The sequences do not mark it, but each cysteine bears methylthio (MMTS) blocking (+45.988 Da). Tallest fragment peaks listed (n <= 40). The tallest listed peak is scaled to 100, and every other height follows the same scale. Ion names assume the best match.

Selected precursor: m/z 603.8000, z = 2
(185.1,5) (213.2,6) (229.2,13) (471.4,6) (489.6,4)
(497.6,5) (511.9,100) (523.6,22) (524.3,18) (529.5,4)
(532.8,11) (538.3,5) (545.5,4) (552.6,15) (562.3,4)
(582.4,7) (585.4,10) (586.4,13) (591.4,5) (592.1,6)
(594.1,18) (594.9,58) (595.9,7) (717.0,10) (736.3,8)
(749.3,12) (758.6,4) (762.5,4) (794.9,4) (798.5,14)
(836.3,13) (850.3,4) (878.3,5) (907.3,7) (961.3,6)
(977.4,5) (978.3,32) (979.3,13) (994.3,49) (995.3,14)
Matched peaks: [(594.9, "parent-18^2"), (994.3, "y9"), (978.3, "b9"), (995.3, "y9 isotope"), (979.3, "b9 isotope"), (229.2, "y2"), (836.3, "y7"), (749.3, "y6"), (736.3, "b7"), (907.3, "y8"), (582.4, "y5-18"), (471.4, "y4"), (961.3, "b9-17"), (213.2, "b2"), (185.1, "a2"), (497.6, "y9^2"), (977.4, "y9-17"), (850.3, "b8")]
Leading candidate: VISASCENKPL
ID confidence: very high
Modified residues: only the fixed ones
Molecular formula: C50H87N13O17S2
Theoretical neutral mass: 1205.5784 Da
Precursor error: +5.8 ppm
Cleavages seen: 7 of 10
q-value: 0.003
Peptide ends: one end was not made by the enzyme
Residues whose order the peaks leave open: V1-I2, C6-E7, P10-L11

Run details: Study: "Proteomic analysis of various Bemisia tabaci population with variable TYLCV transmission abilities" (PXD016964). The sample was sourced from Bemisia tabaci. Conditions of this sample: material: whole adult insects; medium: cotton seedlings. Peptides were produced with trypsin as the protease. Acquisition instrument: LTQ Orbitrap Velos. MS2 resolution: low (0.5 m/z tolerance).